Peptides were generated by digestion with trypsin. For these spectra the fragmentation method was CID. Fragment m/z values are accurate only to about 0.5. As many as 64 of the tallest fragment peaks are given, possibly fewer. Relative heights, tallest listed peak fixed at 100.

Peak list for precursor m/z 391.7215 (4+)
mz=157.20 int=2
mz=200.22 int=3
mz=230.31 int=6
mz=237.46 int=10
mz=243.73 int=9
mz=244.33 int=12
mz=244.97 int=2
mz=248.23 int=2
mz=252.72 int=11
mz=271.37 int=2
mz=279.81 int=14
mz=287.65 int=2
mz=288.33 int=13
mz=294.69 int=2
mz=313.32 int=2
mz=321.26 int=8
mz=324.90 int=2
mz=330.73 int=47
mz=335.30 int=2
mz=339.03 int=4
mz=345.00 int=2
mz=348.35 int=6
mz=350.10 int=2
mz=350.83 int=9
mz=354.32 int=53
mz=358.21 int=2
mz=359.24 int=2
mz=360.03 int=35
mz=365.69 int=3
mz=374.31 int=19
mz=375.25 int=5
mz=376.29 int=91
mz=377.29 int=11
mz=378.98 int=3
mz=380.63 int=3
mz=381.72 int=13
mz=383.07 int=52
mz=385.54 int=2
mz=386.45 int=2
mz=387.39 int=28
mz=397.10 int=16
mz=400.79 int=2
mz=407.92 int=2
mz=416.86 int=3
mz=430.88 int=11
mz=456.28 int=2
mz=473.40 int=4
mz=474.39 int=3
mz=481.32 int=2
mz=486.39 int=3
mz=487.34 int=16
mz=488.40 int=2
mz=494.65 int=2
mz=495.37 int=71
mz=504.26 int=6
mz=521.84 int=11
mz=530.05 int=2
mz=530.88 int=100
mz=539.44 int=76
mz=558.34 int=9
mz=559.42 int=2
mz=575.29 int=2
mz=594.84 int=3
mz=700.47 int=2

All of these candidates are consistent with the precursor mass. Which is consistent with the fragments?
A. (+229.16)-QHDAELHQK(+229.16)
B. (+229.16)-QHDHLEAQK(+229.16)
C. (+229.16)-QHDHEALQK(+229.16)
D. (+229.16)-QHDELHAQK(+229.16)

It is B, (+229.16)-QHDHLEAQK(+229.16).

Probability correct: 98%
Assigned peaks: [(252.72, "y(2)++"), (288.33, "y(3)++"), (330.73, "b(6)+++"), (354.32, "b(7)+++"), (374.31, "b(4)++"), (376.29, "y(1)"), (377.29, "y(1) isotope"), (387.39, "p-H2O++++"), (397.10, "b(8)+++ or y(8)-H2O+++"), (430.88, "b(5)++"), (487.34, "y(2)-NH3"), (488.40, "y(2)-NH3 isotope"), (495.37, "b(2) or b(6)++"), (504.26, "y(2)"), (521.84, "b(7)-H2O++"), (530.88, "b(7)++"), (558.34, "y(3)-NH3"), (559.42, "y(3)-NH3 isotope"), (575.29, "y(3)")]